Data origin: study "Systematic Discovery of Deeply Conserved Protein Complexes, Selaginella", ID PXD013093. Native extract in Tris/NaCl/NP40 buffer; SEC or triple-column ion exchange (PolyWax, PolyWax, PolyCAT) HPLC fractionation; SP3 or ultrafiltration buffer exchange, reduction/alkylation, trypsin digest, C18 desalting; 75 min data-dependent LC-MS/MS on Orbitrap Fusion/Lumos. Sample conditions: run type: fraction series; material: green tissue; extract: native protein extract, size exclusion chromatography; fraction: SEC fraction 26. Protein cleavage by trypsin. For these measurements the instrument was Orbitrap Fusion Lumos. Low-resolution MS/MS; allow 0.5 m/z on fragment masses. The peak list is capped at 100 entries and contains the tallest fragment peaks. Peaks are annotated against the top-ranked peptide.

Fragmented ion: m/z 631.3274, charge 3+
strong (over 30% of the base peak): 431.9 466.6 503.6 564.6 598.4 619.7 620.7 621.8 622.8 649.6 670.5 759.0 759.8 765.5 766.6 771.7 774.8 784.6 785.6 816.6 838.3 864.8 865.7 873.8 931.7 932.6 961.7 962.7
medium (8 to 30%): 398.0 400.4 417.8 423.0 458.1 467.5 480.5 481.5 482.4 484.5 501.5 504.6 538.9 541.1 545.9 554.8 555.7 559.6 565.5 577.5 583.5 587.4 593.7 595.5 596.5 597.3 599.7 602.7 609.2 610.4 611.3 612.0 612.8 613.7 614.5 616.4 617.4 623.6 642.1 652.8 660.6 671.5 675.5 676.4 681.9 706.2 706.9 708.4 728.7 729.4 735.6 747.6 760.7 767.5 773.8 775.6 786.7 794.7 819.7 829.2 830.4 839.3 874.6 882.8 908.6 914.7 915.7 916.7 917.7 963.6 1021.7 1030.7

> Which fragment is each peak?
* 484.5 = y4
* 583.5 = y5
* 670.5 = y6
* 784.6 = y7
* 931.7 = y8
* 466.6 = y8++
* 1030.7 = y9
* 564.6 = y10++
* 649.6 = y12++
* 706.2 = y13++
* 774.8 = y14++
* 595.5 = b6
* 765.5 = b8
* 431.9 = b9++
* 961.7 = b10
* 481.5 = b10++
* 773.8 = b15++
* 838.3 = b16++
* 873.8 = b17++
* 577.5 = b6-H2O
* 747.6 = b8-H2O
* 612.0 = b12++ or y11-H2O++
* 596.5 = b6 iso1
* 671.5 = y6 iso1
* 766.6 = b8 iso1
* 785.6 = y7 iso1
* 932.6 = y8 iso1
* 962.7 = b10 iso1

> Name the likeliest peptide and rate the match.
GGTEHLGLPVFNSVHEAK [firm, 99%]

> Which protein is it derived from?
CoA-binding domain-containing protein (SELMODRAFT_408824, D8RA29), residues 75 to 92 (other genes whose proteins hold it: 1).